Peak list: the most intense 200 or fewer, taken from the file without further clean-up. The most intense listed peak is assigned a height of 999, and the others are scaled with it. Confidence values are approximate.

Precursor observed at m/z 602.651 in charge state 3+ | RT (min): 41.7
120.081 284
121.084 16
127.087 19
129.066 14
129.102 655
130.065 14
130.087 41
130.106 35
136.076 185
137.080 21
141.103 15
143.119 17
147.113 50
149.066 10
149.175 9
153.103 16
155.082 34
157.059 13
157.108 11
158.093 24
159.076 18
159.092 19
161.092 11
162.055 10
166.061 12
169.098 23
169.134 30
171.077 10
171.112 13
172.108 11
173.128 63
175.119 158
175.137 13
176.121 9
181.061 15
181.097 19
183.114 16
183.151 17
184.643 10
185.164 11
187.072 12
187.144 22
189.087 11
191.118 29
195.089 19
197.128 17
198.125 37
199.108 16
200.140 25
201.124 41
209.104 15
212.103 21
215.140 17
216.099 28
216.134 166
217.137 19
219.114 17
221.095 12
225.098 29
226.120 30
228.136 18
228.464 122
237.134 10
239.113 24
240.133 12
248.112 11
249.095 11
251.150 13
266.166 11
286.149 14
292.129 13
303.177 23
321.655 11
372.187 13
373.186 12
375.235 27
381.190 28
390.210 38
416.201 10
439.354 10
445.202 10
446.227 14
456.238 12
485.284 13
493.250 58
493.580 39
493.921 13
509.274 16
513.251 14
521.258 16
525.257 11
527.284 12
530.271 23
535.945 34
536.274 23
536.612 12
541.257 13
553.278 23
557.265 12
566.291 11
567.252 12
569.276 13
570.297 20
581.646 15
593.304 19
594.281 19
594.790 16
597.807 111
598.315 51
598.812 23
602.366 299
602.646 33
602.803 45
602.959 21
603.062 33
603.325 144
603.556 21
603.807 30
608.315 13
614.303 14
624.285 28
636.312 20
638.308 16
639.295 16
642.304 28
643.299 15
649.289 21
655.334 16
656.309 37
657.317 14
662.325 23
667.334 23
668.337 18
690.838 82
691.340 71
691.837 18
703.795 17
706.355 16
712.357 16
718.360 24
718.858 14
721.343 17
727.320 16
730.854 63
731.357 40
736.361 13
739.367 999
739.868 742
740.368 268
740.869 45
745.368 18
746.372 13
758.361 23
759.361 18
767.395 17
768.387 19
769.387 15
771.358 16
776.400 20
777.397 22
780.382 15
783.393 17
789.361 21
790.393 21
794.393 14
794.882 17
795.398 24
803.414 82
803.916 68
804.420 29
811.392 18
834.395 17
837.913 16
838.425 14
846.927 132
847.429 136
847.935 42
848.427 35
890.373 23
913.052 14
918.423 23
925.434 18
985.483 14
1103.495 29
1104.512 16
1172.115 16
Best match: LSKPGELREEYESLR
Probability correct: 0.99
PTMs: none
Monoisotopic mass: 1804.9319 Da
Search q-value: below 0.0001
Protein match: E3 ubiquitin-protein ligase RNF169 (RNF169, Q8NCN4)
Observed mass: 1804.931 Da
Fragment annotation: 175.119 is y1; 375.235 is y3; 667.334 is y5; 925.434 is y7; 541.257 is y8^2+; 597.807 is y9^2+; 662.325 is y10^2+; 690.838 is y11^2+; 739.367 is y12^2+; 493.250 is y12^3+; 803.414 is y13^2+; 535.945 is y13^3+; 846.927 is y14^2+; 201.124 is b2; 570.297 is b10^2+; 157.108 is y1-H2O; 158.093 is y1-NH3; 730.854 is y12-NH3^2+; 794.393 is y13-H2O^2+; 837.913 is y14-H2O^2+; 838.425 is y14-NH3^2+; 183.114 is b2-H2O; 173.128 is a2; 602.646 is precursor^3+; 127.087 is int. PG-CO; 155.082 is int. PG; 159.076 is int. GE-CO; 187.072 is int. GE; 198.125 is int. SK-H2O; 216.134 is int. SK; 286.149 is int. RE; 136.076 is imm(Y); 137.080 is imm(Y) iso1; 176.121 is y1 iso1; 217.137 is int. SK iso1; 493.580 is y12^3+ iso1; 598.315 is y9^2+ iso1; 598.812 is y9^2+ iso2; 668.337 is y5 iso1; 691.340 is y11^2+ iso1; 691.837 is y11^2+ iso2; 731.357 is y12-NH3^2+ iso1; 739.868 is y12^2+ iso1; 740.368 is y12^2+ iso2; 740.869 is y12^2+ iso3; 803.916 is y13^2+ iso1; 804.420 is y13^2+ iso2; 847.429 is y14^2+ iso1; 847.935 is y14^2+ iso2

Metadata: The specimen is from Homo sapiens. The sample: strain: HEK-293T; material: nuclear extract; extract: mNeonGreen-Trap immunoprecipitation. Digestion protease: trypsin. The instrument in this experiment was Orbitrap Exploris 480; ions were fragmented by HCD.